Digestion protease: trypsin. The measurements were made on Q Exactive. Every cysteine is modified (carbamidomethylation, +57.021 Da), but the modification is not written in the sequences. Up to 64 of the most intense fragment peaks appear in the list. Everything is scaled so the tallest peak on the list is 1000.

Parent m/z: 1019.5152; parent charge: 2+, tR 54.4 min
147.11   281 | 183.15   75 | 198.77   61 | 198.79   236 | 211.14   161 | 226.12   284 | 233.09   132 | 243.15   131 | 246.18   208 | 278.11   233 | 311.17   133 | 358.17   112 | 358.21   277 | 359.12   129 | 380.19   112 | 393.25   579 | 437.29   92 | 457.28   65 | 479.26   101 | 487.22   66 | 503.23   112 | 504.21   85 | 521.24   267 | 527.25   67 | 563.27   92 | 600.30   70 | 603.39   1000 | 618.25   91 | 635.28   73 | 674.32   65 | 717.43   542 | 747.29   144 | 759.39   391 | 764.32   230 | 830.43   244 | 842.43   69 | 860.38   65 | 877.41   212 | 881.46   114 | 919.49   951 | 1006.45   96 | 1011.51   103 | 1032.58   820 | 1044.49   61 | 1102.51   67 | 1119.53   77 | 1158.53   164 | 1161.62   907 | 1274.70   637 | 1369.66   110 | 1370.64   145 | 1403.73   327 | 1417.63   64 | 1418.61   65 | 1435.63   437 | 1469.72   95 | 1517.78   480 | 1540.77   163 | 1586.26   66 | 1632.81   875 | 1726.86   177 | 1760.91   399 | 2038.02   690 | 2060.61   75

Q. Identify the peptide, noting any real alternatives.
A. YNKDNELELSDNPLFVK - secure

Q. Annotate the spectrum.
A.
  147.11 y(1)
  246.18 y(2)
  393.25 y(3)
  603.39 y(5)
  717.43 y(6)
  919.49 y(8)
  1032.58 y(9)
  1161.62 y(10)
  1274.70 y(11)
  1403.73 y(12)
  1517.78 y(13)
  1632.81 y(14)
  1760.91 y(15)
  278.11 b(2)
  521.24 b(4)
  635.28 b(5)
  764.32 b(6)
  877.41 b(7)
  1006.45 b(8)
  1119.53 b(9)
  1435.63 b(12)
  503.23 b(4)-H2O
  504.21 b(4)-NH3
  618.25 b(5)-NH3
  747.29 b(6)-NH3
  860.38 b(7)-NH3
  1102.51 b(9)-NH3
  1417.63 b(12)-H2O
  1418.61 b(12)-NH3
  2038.02 parent
  183.15 internal-PL-CO
  211.14 internal-PL
  243.15 internal-NK
  358.17 internal-NKD
  358.21 internal-PLF
  359.12 internal-DNE
  457.28 internal-PLFV
  487.22 internal-KDNE

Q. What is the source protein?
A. Diguanylate cyclase (GGDEF) domain protein (FUT82_10850, A0A0B7GT23, Treponema phagedenis), residues 102 to 118.

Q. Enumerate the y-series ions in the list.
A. y1, y2, y3, y5, y6, y8, y9, y10, y11, y12, y13, y14 and y15.